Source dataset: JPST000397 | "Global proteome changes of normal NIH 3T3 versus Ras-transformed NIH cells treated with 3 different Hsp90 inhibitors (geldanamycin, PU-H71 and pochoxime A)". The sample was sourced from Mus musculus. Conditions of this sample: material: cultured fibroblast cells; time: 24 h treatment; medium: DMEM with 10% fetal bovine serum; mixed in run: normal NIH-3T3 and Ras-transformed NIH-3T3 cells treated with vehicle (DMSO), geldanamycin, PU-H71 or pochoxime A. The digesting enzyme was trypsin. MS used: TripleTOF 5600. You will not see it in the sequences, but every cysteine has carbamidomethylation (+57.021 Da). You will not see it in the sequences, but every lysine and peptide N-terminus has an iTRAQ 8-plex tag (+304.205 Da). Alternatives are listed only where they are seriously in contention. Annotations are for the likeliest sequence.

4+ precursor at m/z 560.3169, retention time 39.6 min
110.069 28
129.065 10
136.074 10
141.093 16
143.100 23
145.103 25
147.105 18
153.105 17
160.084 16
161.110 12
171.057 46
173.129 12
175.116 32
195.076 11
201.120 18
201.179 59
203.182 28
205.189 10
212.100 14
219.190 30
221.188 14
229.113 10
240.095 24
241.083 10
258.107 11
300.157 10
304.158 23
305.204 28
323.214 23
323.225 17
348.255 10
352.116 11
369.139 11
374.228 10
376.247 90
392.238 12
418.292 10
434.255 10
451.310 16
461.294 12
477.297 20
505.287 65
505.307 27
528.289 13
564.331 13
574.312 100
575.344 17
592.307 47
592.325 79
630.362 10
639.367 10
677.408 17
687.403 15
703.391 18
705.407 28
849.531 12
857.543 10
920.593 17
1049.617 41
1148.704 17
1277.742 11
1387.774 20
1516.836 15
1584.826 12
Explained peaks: [(175.12, "y(1) +R"), (304.16, "y(2) +E"), (849.53, "y(4) +LK"), (920.59, "y(5) +A"), (1049.62, "y(6) +E"), (1148.70, "y(7) +V"), (1277.74, "y(8) +E"), (639.37, "y(8) 2+"), (703.39, "y(9) 2+ +Q"), (376.25, "b(1) +A"), (505.29, "b(2) +E"), (592.33, "b(3) +S"), (705.41, "b(4) +L"), (630.36, "y(8)-H2O 2+"), (1387.77, "y(9)-H2O"), (1516.84, "y(10)-NH3"), (574.31, "b(3)-H2O"), (687.40, "b(4)-H2O"), (348.26, "a(1)"), (477.30, "a(2)"), (564.33, "a(3)"), (677.41, "a(4)"), (201.12, "int(SL)"), (240.10, "int(QE-H2O)"), (258.11, "int(QE)")]
Peptide: AESLQQEVEALKER
Assignment confidence: very high
Next best: none
Modifications: only the fixed ones; Molecular formula: C82[13C]14H164N26[15N]2O32; Precursor mass error: -4.1 ppm; Cleavages seen: 12 of 13; Protein: Dynactin subunit 1 (Dctn1, O08788); Location: 318-331; Measured neutral mass: 2237.238 Da; Residues the ladder does not order: L11-K12